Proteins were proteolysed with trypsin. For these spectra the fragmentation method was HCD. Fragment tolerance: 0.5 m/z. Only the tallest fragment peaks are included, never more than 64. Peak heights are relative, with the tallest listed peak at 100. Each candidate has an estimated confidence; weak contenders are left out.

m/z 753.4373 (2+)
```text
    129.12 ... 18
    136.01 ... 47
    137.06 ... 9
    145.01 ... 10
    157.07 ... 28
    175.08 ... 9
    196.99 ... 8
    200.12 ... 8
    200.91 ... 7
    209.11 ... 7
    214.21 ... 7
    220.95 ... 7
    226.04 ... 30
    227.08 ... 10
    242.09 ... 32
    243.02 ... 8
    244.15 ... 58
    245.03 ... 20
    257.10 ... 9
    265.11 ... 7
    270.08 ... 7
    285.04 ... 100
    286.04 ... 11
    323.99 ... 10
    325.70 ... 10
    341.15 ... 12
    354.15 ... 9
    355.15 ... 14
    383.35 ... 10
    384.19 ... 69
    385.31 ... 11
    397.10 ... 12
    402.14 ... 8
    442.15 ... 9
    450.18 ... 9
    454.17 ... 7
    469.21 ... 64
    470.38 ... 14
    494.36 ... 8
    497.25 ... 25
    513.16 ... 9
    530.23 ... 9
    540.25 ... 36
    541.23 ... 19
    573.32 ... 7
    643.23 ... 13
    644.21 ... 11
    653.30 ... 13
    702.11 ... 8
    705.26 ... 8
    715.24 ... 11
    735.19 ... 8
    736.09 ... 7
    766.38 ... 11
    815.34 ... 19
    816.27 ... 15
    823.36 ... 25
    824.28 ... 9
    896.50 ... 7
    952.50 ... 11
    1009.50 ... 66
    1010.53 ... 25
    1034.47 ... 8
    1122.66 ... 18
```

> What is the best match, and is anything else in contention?
(+43.01)-LQVLGEGLLAPQPK (confidence 90%)

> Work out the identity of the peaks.
a1+ or y1-H2O+	129.12
b1+	157.07
y2-H2O+	226.04
y2+	244.15
a2+	257.10
b2+	285.04
y3-H2O+	354.15
y3-NH3+	355.15
b3+	384.19
b3+ iso1	385.31
y4+	469.21
y4+ iso1	470.38
b4+	497.25
y5+	540.25
y6+	653.30
y7+	766.38
y8+	823.36
y8+ iso1	824.28
y9+	952.50
y10+	1009.50
y10+ iso1	1010.53
y11+	1122.66

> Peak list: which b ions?
b1, b2, b3 and b4.

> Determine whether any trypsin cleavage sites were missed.
None present.